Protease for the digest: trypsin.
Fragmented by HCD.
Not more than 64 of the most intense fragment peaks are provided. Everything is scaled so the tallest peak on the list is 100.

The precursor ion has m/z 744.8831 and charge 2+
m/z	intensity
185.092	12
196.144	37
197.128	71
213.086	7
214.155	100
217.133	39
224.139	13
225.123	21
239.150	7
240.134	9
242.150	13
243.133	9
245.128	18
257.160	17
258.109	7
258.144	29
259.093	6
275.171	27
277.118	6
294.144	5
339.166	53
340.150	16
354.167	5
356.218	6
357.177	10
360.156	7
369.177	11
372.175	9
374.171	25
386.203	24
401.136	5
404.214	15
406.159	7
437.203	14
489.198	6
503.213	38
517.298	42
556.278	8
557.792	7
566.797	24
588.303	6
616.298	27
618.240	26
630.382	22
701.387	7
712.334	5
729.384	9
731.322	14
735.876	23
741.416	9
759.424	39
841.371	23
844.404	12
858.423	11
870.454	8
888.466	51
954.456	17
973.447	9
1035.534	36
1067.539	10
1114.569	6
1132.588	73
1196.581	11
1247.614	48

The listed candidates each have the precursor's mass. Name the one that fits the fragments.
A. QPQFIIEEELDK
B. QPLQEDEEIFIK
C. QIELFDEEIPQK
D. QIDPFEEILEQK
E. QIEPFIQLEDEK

D.

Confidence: 0.99
Fragment assignments: 214.155 -> a2 | 1132.588 -> y9 | 339.166 -> b3-H2O | 888.466 -> y7 | 1247.614 -> y10 | 517.298 -> y4 | 217.133 -> internal PF-CO | 759.424 -> y6 | 503.213 -> internal PFEE | 1035.534 -> y8 | 258.144 -> y2-NH3 | 275.171 -> y2 | 616.298 -> internal PFEEI | 374.171 -> internal PFE | 386.203 -> y3-H2O | 566.797 -> y9(2+) | 735.876 -> parent-H2O(2+) | 841.371 -> b7-H2O | 630.382 -> y5 | 225.123 -> b2-NH3 | 245.128 -> internal PF | 257.160 -> y2-H2O | 954.456 -> b8-H2O | 340.150 -> b3-NH3 | 404.214 -> y3 | 437.203 -> b4-NH3 | 224.139 -> b2-H2O | 242.150 -> b2 | 185.092 -> internal DP-CO | 1196.581 -> b10-H2O | 1067.539 -> b9-H2O | 357.177 -> b3 | 729.384 -> internal PFEEIL | 243.133 -> internal EI | 741.416 -> y6-H2O | 372.175 -> internal EEI | 870.454 -> y7-H2O | 360.156 -> internal DPF | 557.792 -> y9-H2O(2+) | 406.159 -> internal FEE | 258.109 -> internal EQ | 213.086 -> internal DP | 277.118 -> internal FE | 1114.569 -> y9-H2O | 489.198 -> internal DPFE | 259.093 -> internal EE | 356.218 -> internal EIL | 354.167 -> internal EEI-H2O | 712.334 -> b6-H2O